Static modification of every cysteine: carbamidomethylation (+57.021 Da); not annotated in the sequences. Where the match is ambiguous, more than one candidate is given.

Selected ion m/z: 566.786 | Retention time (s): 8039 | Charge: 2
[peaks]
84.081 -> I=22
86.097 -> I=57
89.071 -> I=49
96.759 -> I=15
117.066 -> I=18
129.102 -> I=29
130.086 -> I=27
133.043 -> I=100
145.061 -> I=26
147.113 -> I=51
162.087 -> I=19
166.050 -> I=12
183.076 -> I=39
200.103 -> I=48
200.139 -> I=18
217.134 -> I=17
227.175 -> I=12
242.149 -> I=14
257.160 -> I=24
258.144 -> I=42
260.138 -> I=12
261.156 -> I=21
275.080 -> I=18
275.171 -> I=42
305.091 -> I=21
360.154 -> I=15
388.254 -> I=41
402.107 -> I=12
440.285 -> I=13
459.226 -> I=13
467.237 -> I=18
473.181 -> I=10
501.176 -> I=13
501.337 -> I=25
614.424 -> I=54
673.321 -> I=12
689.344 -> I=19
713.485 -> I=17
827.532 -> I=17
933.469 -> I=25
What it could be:
1. AQPFDVVDNK (confidence 0.90)
PTMs: none
Chemical formula: C50H77N13O17
Theoretical neutral mass: 1131.5560 Da
Precursor neutral mass: 1131.557 Da
Residues the ladder does not order: A1-Q2, P3-F4, D5-D8
Peak annotations: imm K-NH3 at 84.081 | y1-H2O at 129.102 | y1-NH3 at 130.086 | y1 at 147.113 | b2-NH3 at 183.076 | b2 at 200.103 | y2 at 261.156 | int PFD at 360.154 | int PFDV at 459.226 | y8++ at 467.237 | int PFDVVD at 673.321 | y6 at 689.344 | y8 at 933.469

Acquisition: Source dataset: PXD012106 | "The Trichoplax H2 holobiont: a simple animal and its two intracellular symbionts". The sample under study is from Trichoplax sp. H2. Conditions of this sample: material: whole animals. Peptides were produced with trypsin as the protease. Fragment spectra were generated by HCD and measured on Q Exactive.